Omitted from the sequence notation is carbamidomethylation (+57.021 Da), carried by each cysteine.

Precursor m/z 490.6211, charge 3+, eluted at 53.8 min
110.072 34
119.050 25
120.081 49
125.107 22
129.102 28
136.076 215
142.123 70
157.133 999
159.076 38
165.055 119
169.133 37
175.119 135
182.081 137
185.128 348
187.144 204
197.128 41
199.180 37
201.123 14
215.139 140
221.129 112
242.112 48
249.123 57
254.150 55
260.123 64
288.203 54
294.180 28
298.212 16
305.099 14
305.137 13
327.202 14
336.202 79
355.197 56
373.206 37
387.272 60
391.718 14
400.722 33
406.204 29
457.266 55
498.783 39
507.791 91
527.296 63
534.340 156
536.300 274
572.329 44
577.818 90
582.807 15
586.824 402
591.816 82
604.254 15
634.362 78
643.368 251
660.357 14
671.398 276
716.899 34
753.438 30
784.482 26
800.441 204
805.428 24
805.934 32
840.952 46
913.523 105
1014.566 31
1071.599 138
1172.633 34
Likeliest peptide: AILTGTLEHFVIR - near certain, 99%
Modified residues: none
Molecular formula: C68H112N18O18
Share of listed intensity explained: 76%
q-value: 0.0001
Source protein: Vitellogenin (PSYICH_LOCUS4678, A0A9P0GB72)
Species: Psylliodes chrysocephalus
Precursor neutral mass: 1468.841 Da
Order not shown by the fragments: A1-I2
Marked peaks:
175.119  y1
288.203  y2
387.272  y3
534.340  y4
671.398  y5
336.202  y5++
800.441  y6
400.722  y6++
913.523  y7
457.266  y7++
1014.566  y8
507.791  y8++
1071.599  y9
536.300  y9++
1172.633  y10
586.824  y10++
643.368  y11++
185.128  b2
298.212  b3
391.718  y6-H2O++
498.783  y8-H2O++
527.296  y9-H2O++
577.818  y10-H2O++
634.362  y11-H2O++
157.133  a2
159.076  int(TG)
187.144  int(LT-CO)
197.128  int(LT-H2O)
215.139  int(LT)
242.112  int(TGT-H2O)
260.123  int(TGT)
373.206  int(LTGT)
110.072  Imm-H
120.081  Imm-F

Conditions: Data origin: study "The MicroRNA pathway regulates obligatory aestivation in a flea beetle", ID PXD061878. Sample: Psylliodes chrysocephalus. Experimental condition: material: whole body, adult females (pool of 4). Protein digestion was performed with trypsin. Instrument = Q Exactive; fragmentation = HCD.